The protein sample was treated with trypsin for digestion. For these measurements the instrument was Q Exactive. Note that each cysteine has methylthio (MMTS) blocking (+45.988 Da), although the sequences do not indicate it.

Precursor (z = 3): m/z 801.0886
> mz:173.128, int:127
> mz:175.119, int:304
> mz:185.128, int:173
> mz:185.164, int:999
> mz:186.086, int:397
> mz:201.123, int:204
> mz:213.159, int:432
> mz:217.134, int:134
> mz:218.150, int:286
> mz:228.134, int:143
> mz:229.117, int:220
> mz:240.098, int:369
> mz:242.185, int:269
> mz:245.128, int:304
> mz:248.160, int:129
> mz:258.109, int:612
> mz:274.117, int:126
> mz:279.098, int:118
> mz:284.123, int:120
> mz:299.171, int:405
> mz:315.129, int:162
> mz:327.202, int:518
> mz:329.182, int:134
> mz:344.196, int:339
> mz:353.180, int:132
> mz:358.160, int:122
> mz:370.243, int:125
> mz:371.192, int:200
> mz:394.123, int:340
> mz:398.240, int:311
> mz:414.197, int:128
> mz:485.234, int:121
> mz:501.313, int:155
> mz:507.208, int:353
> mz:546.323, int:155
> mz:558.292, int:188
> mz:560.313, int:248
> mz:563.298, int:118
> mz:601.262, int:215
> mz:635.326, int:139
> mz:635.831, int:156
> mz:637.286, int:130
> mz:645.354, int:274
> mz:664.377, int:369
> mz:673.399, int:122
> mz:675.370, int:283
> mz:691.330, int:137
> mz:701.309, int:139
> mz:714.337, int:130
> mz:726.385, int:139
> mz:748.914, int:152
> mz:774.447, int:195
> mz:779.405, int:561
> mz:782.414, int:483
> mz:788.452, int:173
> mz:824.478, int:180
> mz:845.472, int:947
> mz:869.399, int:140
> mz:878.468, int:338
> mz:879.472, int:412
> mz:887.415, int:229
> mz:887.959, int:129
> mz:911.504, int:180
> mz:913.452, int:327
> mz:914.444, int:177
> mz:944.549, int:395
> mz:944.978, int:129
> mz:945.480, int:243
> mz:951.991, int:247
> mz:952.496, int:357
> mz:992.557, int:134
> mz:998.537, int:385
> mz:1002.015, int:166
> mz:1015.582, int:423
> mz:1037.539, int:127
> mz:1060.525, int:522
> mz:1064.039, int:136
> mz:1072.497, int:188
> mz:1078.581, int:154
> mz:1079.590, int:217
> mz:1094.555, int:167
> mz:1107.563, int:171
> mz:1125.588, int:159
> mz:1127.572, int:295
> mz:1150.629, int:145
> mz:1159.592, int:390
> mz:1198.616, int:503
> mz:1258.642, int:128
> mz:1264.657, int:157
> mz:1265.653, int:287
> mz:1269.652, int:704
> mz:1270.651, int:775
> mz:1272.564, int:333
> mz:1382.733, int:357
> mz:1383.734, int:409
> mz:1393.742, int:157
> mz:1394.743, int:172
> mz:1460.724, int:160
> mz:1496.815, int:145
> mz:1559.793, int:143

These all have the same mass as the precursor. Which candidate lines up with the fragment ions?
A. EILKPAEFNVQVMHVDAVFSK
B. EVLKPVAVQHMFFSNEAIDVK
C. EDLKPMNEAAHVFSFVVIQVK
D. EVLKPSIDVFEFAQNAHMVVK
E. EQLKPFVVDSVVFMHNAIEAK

E fits best. Matching the b and y ions to the spectrum gives 0 for A, 1 for B, 2 for C, 2 for D and 11 for E.

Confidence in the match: 99%
Annotation:
y2-NH3	201.123
y2	218.150
b2-H2O	240.098
b2	258.109
y3-H2O	329.182
b3-H2O	353.180
b3	371.192
b10-H2O²⁺	563.298
y6	645.354
b6-NH3	726.385
y7	782.414
y8	913.452
y17²⁺	951.991
y17²⁺+i	952.496
y9	1060.525
b10-H2O	1125.588
y10	1159.592
y13	1460.724
y14	1559.793